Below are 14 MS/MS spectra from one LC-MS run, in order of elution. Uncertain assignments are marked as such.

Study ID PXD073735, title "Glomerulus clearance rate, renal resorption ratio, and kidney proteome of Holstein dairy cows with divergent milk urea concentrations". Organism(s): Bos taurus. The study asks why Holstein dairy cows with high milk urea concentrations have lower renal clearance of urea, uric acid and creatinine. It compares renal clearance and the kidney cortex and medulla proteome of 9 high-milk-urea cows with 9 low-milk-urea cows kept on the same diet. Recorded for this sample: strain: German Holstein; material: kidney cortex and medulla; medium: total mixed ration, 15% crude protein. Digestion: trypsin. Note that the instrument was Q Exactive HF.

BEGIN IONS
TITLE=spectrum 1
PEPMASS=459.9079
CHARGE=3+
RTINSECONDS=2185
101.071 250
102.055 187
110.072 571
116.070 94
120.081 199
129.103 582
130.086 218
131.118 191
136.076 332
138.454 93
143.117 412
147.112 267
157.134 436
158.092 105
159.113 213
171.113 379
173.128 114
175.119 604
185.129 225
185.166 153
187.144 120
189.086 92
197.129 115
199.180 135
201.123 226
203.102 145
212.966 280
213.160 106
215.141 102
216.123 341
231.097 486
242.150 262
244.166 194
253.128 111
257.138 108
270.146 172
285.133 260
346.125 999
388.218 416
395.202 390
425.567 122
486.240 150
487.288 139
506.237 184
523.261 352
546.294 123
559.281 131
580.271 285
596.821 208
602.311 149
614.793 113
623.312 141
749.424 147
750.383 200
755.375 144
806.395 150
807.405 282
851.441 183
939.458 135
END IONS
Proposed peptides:
- LQFHTGAVQGYR with an M+1 precursor | 0.99
Taxon: Bos taurus
Peak labels:
y1	175.12
y3	395.20
y4	523.26
y7	750.38
y8	851.44
b2	242.15
b7	755.38
y1-17	158.09
y4-17	506.24
y9-17^2	486.24
y10-18^2	559.28
y11-18^2	623.31
Q immonium	101.07
H immonium	110.07
F immonium	120.08
Y immonium	136.08

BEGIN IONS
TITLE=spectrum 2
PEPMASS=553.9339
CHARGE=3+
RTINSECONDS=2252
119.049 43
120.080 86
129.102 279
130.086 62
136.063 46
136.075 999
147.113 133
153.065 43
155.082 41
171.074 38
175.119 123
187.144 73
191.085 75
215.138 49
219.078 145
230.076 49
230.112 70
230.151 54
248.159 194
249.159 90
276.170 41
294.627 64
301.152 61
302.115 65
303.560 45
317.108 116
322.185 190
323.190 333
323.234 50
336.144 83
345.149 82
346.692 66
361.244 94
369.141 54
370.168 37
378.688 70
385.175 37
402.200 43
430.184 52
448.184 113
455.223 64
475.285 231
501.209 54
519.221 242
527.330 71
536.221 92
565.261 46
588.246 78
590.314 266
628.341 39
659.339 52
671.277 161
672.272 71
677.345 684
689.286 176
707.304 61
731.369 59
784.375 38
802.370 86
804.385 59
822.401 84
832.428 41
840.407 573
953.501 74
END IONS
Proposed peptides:
- M[Oxidation]ATQASTLYSN[Deamidated]NITK | 0.95
Taxon: Bos taurus
Peak labels:
y1	147.11
y2	248.16
y3	361.24
y4	475.29
y5	590.31
y6	677.35
y7	840.41
y8	953.50
b2	219.08
b4	448.18
b5	519.22
b7	707.30
y1-18	129.10
y1-17	130.09
y2-18	230.15
y6-18	659.34
y7-18	822.40
b2-64	155.08
b3-18	302.12
b5-64	455.22
b5-18	501.21
b6-18	588.25
b7-18	689.29
b8-18	802.37
a2	191.09
int. TL-28	187.14
int. TL	215.14
int. N[Deamidated]N	230.08
int. TQ	230.11
int. ATQ	301.15
int. SN[Deamidated]N	317.11
Y immonium	136.08

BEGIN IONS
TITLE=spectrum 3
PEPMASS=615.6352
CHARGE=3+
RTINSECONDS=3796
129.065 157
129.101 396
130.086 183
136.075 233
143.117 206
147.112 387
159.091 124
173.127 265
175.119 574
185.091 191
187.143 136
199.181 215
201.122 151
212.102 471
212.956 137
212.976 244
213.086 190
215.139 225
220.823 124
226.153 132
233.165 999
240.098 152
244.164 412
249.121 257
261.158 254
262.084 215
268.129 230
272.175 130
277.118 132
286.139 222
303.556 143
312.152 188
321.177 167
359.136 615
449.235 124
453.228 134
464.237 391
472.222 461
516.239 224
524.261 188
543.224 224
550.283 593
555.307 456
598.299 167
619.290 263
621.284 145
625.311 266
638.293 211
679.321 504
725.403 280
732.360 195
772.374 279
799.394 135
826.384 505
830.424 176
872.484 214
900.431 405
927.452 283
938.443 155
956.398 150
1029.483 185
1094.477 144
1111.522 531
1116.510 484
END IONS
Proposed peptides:
- LFPNM[Oxidation]LPSTFETQSSK with an M+2 precursor | 0.95
Taxon: Bos taurus
Peak labels:
y1	147.11
y3	321.18
y4	449.24
y5	550.28
y6	679.32
y7	826.38
y8	927.45
y10	1111.52
b2	261.16
b5	619.29
b6	732.36
y1-18	129.10
y1-17	130.09
a2	233.17
int. PST-18	268.13
int. PST	286.14
int. PNM[Oxidation]	359.14
int. PNM[Oxidation]L	472.22

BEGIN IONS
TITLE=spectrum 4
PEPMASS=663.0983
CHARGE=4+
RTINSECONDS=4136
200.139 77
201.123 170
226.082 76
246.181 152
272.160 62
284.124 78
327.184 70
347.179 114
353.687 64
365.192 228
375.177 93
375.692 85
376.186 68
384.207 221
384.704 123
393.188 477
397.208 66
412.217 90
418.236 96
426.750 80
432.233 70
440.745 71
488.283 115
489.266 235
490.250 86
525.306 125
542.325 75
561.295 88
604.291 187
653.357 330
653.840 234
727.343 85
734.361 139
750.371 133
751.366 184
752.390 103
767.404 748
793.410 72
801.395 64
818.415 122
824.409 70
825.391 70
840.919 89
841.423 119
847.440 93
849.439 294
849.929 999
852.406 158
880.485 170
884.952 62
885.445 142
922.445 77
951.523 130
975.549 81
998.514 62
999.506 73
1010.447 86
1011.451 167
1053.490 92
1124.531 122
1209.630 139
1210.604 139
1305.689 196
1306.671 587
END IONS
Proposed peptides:
- KPADLQNLAPGTHPPFITFN[Deamidated]NEVK | 0.65
- KPADLQNLAPGTHPPFITFNN[Deamidated]EVK | 0.35
The peaks do not settle the modification site.
Taxon: Bos taurus
Peak labels, taking the likeliest candidate:
y2	246.18
y4	489.27
y5	604.29
y6	751.37
y6^2	376.19
y7	852.41
y10	1209.63
y11	1306.67
y11^2	653.84
y14^2	801.40
y15^2	849.93
y16^2	885.45
b4	412.22
b5	525.31
b6	653.36
b6^2	327.18
b7	767.40
b7^2	384.21
b8	880.49
b8^2	440.75
b9	951.52
y15-18^2	840.92
y15-17^2	841.42
b7-17	750.37
b7-17^2	375.69
b8-17^2	432.23
int. PAD	284.12
int. PGTH	393.19
int. PADL	397.21

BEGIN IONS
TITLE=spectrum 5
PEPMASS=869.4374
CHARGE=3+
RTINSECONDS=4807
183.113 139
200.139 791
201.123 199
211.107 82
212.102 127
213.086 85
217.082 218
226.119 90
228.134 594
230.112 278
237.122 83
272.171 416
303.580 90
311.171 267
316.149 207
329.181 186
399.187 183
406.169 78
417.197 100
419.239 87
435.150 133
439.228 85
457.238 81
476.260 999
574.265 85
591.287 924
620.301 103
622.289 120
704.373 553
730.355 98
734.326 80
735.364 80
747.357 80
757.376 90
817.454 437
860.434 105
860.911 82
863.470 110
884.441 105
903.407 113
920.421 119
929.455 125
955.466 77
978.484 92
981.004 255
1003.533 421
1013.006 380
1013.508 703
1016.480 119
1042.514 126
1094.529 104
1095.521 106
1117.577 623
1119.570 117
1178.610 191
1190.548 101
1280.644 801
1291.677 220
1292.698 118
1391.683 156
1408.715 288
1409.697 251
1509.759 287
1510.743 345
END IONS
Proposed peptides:
- TDVTYPAGFM[Oxidation]DVISIDKIGENFR with an M+2 precursor | 0.90
Taxon: Bos taurus
Peak labels:
y5	622.29
y6	735.36
y7	863.47
y8	978.48
y10	1178.61
y11	1291.68
y18^2	1013.01
y19^2	1094.53
b2	217.08
b3	316.15
b4	417.20
y17-18^2	955.47
y18-64^2	981.00
b4-18	399.19
y18^2 isotope	1013.51

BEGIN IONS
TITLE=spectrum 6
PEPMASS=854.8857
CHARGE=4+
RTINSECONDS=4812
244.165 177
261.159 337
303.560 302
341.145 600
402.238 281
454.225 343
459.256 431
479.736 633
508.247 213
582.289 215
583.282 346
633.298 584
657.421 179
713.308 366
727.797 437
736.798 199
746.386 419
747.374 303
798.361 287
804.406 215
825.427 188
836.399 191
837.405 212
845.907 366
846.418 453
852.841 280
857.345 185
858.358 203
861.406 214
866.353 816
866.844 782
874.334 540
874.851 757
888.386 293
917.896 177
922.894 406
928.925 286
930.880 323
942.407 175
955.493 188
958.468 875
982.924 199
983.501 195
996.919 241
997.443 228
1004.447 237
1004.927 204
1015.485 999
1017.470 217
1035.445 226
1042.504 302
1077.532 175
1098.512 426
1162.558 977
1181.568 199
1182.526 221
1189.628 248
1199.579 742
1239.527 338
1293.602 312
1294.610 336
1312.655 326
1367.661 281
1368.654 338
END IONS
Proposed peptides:
- LFPAGLDQTDM[Oxidation]HGDSEYNIMFGPDIC[Propionamide]GPGTK with an M+3 precursor | 0.65
- LFPAGLDQTDMHGDSEYNIM[Oxidation]FGPDIC[Propionamide]GPGTK with an M+3 precursor | 0.10
- LFPAGLDQTDM[Oxidation]HGDSEYN[Deamidated]IMFGPDIC[Propionamide]GPGTK with an M+2 precursor | 0.05
- something else | 0.20
Peak labels, taking the likeliest candidate:
y4	402.24
y5	459.26
y6	633.30
y7	746.39
y8	861.41
y9	958.47
y9^2	479.74
y10	1015.49
y10^2	508.25
y11	1162.56
y12	1293.60
b2	261.16
b16-17^2	857.35
int. PAGLDQ	582.29
y12 isotope	1294.61

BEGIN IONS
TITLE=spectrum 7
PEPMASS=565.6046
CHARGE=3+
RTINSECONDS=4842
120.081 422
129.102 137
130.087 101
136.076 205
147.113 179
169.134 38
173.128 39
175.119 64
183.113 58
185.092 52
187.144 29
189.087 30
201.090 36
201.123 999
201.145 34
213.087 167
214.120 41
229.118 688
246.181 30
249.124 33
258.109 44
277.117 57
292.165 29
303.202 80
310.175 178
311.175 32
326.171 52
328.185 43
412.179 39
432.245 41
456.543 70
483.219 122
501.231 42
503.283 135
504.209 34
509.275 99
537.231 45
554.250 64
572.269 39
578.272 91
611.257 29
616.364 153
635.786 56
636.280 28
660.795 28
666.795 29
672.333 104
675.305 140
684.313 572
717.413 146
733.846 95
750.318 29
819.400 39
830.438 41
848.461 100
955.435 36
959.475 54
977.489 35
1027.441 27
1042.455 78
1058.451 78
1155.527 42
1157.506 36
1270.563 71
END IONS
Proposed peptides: unidentified

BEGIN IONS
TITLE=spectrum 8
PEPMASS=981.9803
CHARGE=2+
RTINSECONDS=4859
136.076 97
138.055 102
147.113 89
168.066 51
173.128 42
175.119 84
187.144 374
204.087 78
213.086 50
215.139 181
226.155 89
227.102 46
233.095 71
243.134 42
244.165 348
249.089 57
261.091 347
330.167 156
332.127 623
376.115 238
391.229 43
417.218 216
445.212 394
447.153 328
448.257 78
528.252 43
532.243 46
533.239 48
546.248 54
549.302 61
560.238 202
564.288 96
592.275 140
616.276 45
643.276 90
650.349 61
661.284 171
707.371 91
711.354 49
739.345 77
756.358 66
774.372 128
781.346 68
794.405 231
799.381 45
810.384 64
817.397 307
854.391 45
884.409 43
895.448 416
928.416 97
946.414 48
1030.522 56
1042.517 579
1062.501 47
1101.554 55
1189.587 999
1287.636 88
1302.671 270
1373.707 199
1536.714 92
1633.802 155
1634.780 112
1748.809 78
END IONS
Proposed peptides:
- TLDPM[Dioxidation]AIFFTSGTTGFPK | 0.90
Taxon: Bos taurus
Peak labels:
y1	147.11
y2	244.17
y3	391.23
y4	448.26
y5	549.30
y6	650.35
y7	707.37
y8	794.41
y9	895.45
y10	1042.52
y11	1189.59
y12	1302.67
y13	1373.71
y15	1633.80
y15^2	817.40
y16	1748.81
b2	215.14
b3	330.17
b6	661.28
b7	774.37
y2-18	226.16
b6-18	643.28
b7-18	756.36
a2	187.14
int. DP	213.09
int. PM[Dioxidation]-28	233.10
int. PM[Dioxidation]	261.09
int. PM[Dioxidation]A	332.13
int. DPM[Dioxidation]	376.12
int. PM[Dioxidation]AI	445.21
int. DPM[Dioxidation]A	447.15
int. PM[Dioxidation]AIF	592.28
int. PM[Dioxidation]AIFF	739.35

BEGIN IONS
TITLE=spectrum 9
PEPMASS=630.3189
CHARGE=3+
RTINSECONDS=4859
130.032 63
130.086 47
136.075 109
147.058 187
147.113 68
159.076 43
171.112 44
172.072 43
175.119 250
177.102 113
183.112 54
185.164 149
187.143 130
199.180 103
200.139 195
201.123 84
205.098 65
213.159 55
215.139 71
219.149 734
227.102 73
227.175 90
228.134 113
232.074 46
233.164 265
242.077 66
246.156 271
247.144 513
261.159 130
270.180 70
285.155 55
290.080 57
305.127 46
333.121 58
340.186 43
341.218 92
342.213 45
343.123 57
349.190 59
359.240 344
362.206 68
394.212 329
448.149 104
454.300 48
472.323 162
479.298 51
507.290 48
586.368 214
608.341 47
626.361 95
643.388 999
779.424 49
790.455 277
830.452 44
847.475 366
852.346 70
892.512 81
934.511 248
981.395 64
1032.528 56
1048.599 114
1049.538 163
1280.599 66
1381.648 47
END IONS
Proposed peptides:
- FVFITGC[Propionamide]DSGFGNLLAR with an M+1 precursor | 0.99
Peak labels:
y1	175.12
y2	246.16
y3	359.24
y4	472.32
y5	586.37
y6	643.39
y7	790.46
y8	847.48
y9	934.51
y10	1049.54
y12	1280.60
y13	1381.65
b2	247.14
b3	394.21
b4	507.29
b5	608.34
y3-17	342.21
y6-17	626.36
y8-17	830.45
a2	219.15
a4	479.30
int. TG	159.08
int. GN	172.07
int. GF-28	177.10
int. IT-28	187.14
int. LL-28	199.18
int. NL-28	200.14
int. GF	205.10
int. IT	215.14
int. LL	227.18
int. NL	228.13
int. GC[Propionamide]	232.07
int. FI-28	233.16
int. FI	261.16
int. GNL	285.16
int. C[Propionamide]D	290.08
int. TGC[Propionamide]	333.12
int. NLL	341.22
int. FIT	362.21
int. TGC[Propionamide]D	448.15

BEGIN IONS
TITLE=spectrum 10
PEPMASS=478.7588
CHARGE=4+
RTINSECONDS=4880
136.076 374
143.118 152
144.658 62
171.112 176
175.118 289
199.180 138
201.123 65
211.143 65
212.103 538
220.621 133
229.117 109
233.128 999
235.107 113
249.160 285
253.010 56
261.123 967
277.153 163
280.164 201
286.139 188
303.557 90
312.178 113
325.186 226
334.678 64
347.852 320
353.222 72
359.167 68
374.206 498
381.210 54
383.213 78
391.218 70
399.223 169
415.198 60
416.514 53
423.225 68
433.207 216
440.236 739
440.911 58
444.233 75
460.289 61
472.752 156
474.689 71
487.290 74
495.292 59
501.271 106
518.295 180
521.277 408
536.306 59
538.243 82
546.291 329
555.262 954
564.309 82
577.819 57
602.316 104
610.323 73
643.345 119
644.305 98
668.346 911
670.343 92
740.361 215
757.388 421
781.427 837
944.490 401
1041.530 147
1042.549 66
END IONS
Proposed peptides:
- LGLDFPNLPYLIDGAHR with an M+1 precursor | 0.95
Peak labels:
y1	175.12
y2	312.18
y3	383.21
y4	440.24
y4^2	220.62
y5	555.26
y6	668.35
y6^2	334.68
y7	781.43
y7^2	391.22
y8	944.49
y8^2	472.75
y9^2	521.28
y9^3	347.85
y10^2	577.82
b2	171.11
b4	399.22
b5	546.29
b6	643.35
b7	757.39
y5-17	538.24
b4-18	381.21
b7-17	740.36
a2	143.12
a5	518.30
int. LD-28	201.12
int. LP	211.14
int. PN	212.10
int. LD	229.12
int. PY-28	233.13
int. YL-28	249.16
int. PY	261.12
int. YL	277.15
int. GLD	286.14
int. PNL	325.19
int. LPY	374.21
int. GLDF	433.21
int. LPYL	487.29
int. PYLID	602.32
Y immonium	136.08

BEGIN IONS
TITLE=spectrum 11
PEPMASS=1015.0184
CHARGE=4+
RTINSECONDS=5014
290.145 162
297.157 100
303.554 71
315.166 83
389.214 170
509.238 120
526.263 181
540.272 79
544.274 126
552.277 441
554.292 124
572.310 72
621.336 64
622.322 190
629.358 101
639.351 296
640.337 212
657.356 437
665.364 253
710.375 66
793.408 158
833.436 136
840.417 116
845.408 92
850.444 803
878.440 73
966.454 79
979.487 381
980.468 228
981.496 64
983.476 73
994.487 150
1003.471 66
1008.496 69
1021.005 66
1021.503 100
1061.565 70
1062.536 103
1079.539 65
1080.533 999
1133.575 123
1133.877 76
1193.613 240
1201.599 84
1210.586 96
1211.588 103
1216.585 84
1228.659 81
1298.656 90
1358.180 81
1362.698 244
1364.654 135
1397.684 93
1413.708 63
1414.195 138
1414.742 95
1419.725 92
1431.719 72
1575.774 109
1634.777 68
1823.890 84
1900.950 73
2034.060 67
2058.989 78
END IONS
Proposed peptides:
- GGSITQIPILTM[Oxidation]PN[Deamidated]DDITHPIPDLTGFITEGQIYVDR with an M+2 precursor | 0.65
- GGSITQIPILTM[Oxidation]PNDDITHPIPDLTGFITEGQIYVDR with an M+3 precursor | 0.20
The extra dalton could be deamidation or an isotope peak.
Taxon: Bos taurus
Peak labels, taking the likeliest candidate:
y2	290.15
y3	389.21
y4	552.28
y5	665.36
y6	793.41
y7	850.44
y8	979.49
y9	1080.53
y10	1193.61
y12	1397.68
y16	1823.89
y18	2034.06
y25^2	1414.20
y30^3	1133.58
b4	315.17
b6	544.27
b7	657.36
b12	1228.66
b26^2	1358.18
b27^2	1431.72
y9-18	1062.54
b4-18	297.16
b6-18	526.26
b7-18	639.35
b7-17	640.34
a7	629.36
int. PILTM[Oxidation]	572.31

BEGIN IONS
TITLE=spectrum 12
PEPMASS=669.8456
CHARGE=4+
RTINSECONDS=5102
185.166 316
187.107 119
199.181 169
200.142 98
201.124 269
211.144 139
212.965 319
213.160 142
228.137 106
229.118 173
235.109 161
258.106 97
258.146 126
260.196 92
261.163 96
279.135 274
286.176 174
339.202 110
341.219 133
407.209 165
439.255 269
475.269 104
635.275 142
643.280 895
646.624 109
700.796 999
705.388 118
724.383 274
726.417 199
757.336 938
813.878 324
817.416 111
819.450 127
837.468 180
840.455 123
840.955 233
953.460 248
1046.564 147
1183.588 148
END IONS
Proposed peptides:
- LVPLLDIGDIIIDGGNSEYRDTMR with an M+1 precursor | 0.90
Taxon: Bos taurus
Peak labels:
y3	407.21
y11^2	643.28
y12^2	700.80
y13^2	757.34
y14^2	813.88
y21^2	1183.59
b2	213.16
a2	185.17
int. LD-28	201.12
int. PL	211.14
int. LD	229.12
int. PLLD	439.26

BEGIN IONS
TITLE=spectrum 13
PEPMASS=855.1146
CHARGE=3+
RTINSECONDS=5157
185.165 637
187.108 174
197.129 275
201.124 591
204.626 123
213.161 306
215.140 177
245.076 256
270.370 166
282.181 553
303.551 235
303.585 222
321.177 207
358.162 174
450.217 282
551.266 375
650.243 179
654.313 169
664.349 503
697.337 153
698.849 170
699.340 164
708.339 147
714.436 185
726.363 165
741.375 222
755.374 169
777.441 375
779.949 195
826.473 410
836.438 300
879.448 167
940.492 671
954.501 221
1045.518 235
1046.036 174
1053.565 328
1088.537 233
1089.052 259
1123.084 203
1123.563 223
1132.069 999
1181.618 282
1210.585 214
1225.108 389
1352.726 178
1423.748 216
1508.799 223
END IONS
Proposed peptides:
- LSVSSDTVQHGVEGLIYLLTESSK with an M+1 precursor | 0.99
Taxon: Bos taurus
Peak labels:
y3	321.18
y4	450.22
y5	551.27
y6	664.35
y7	777.44
y8	940.49
y9	1053.57
y12	1352.73
y14	1508.80
y21^2	1132.07
y22^2	1181.62
y23^2	1225.11
b2	201.12
b12	1210.59
b14^2	698.85
b15^2	755.37
y21-18^2	1123.08
y21-17^2	1123.56
b3-18	282.18
int. SV	187.11
int. LT-18	197.13
int. LT	215.14

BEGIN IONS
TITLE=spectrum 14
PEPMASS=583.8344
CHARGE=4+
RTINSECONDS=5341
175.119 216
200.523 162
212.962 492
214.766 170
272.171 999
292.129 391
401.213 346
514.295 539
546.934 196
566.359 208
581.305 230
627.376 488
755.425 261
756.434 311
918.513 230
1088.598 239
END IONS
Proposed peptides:
- YQVLLDGLVLQGLYQLLEPR with an M+2 precursor | 0.90
Taxon: Bos taurus
Peak labels:
y1	175.12
y2	272.17
y3	401.21
y4	514.30
y5	627.38
y7	918.51
y9	1088.60
b2	292.13